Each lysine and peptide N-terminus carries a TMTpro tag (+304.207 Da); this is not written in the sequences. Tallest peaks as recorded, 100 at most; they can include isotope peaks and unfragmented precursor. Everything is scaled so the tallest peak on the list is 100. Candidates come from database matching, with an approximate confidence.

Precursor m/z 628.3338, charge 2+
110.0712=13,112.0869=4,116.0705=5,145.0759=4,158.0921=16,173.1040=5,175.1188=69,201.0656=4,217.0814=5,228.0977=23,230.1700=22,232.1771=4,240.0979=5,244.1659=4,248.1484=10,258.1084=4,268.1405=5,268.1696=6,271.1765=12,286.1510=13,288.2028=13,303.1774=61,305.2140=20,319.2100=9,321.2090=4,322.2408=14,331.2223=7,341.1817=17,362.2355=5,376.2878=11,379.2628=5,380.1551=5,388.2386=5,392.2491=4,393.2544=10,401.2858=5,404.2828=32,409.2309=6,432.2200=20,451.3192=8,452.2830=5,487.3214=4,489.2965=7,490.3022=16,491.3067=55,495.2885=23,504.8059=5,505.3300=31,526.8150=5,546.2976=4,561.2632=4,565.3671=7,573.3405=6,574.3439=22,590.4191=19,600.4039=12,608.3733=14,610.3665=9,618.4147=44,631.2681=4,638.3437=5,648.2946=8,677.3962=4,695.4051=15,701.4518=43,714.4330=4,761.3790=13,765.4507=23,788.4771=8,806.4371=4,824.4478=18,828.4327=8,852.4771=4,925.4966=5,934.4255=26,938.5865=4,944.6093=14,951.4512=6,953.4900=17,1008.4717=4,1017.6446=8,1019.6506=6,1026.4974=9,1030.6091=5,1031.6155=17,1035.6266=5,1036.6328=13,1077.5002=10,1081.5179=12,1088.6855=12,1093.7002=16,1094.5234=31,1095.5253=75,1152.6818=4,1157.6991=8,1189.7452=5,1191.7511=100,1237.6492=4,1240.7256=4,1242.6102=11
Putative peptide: W(kyn)LSEEQR, fairly confident
PTMs: oxidation to kynurenine on W1; Elemental formula: C48[13C]7H87N13[15N]2O18; Calculated mass: 1254.6529 Da; Explained intensity: 24%; Backbone bonds with an ion: 6 of 6; Organism: Mus musculus; Precursor neutral mass: 1254.653 Da
Fragment matches: 112.0869: R-NH3 immonium; 158.0921: y1-NH3; 175.1188: y1; 286.1510: y2-NH3; 303.1774: y2; 305.2140: cleaved tag; 432.2200: y3; 495.2885: b1; 561.2632: y4; 608.3733: b2; 631.2681: y5-NH3; 648.2946: y5; 677.3962: b3-H2O; 695.4051: b3; 761.3790: y6; 806.4371: b4-H2O; 824.4478: b4; 925.4966: a5; 953.4900: b5

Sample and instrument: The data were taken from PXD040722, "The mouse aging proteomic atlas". The sample was prepared from Mus musculus. Proteomic atlas of aging across eight mouse tissues (aorta, brain, heart, kidney, liver, lung, gastrocnemius muscle, abdominal skin) from male mice aged 6, 15, 24 and 30 months, with 4 biological replicates per age. Whole-tissue lysates and, for five tissues, a low-soluble protein-enriched fraction were analysed with TMT16plex labelling, so each multiplexed run combines all ages. Sample conditions: strain: C57BL/6J; genotype: wild type; mixed in run: ages 6, 15, 24 and 30 months. Proteins were proteolysed with trypsin. Recorded on Orbitrap Fusion Lumos.